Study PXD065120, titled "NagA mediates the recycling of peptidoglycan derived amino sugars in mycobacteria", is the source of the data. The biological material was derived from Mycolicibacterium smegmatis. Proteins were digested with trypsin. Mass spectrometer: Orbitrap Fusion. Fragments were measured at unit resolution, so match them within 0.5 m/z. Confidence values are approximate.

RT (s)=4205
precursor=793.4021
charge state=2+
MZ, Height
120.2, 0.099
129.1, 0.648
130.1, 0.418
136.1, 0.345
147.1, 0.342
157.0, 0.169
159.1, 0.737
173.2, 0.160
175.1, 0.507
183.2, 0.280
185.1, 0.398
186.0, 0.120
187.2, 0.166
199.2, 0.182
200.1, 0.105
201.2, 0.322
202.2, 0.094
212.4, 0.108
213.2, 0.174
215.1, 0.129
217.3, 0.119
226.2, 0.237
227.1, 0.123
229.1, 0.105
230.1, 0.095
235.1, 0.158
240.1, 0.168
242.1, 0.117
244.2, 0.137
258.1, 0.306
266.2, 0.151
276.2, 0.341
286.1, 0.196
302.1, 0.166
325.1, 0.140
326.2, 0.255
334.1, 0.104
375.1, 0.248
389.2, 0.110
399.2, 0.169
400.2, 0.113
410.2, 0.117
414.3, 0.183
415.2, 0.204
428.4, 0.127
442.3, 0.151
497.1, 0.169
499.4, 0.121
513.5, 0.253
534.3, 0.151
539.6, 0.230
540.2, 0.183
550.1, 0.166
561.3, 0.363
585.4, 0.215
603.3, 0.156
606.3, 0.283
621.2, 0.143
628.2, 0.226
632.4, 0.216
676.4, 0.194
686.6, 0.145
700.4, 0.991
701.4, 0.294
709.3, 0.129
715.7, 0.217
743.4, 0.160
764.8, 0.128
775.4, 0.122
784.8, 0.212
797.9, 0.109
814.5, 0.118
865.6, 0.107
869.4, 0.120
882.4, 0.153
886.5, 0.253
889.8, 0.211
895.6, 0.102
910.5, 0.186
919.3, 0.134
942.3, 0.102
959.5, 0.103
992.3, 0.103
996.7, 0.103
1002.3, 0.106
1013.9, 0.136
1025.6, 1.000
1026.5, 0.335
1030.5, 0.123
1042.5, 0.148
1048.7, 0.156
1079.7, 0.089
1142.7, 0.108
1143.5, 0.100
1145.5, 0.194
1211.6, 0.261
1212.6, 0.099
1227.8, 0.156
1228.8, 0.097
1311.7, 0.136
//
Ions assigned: y1+ +K at 147.1; y2+ +E at 276.2; y3+ +V at 375.1; y4+ +W at 561.3; y5+ +D at 676.4; y7+ +PL at 886.5; b2+ +SR at 244.2; b4+ +GN at 415.2; b6+ +GI at 585.4; b7+ +D at 700.4; b9+ +PL at 910.5; b10+ +D at 1025.6; b11+ +W at 1211.6; y1-H2O+ at 129.1; b2-H2O+ at 226.2; immonium W at 159.1; b7+ 13C at 701.4; b10+ 13C at 1026.5; b11+ 13C at 1212.6
Assignment: SRGNGIDPLDWVEK
Certainty: 99%
Not ruled out: none in contention
Chemical formula: C69H108N20O23 | Explained intensity: 35% | Backbone bonds with an ion: 9 of 13 | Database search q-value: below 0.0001 | Protein match: Valine--tRNA ligase (valS, I7G5N8) | Protein positions: 544-557 | Taxon: Mycolicibacterium smegmatis | Neutral mass: 1584.790 Da | Order not fixed by the main ion series: S1-R2, G3-N4, G5-I6, P8-L9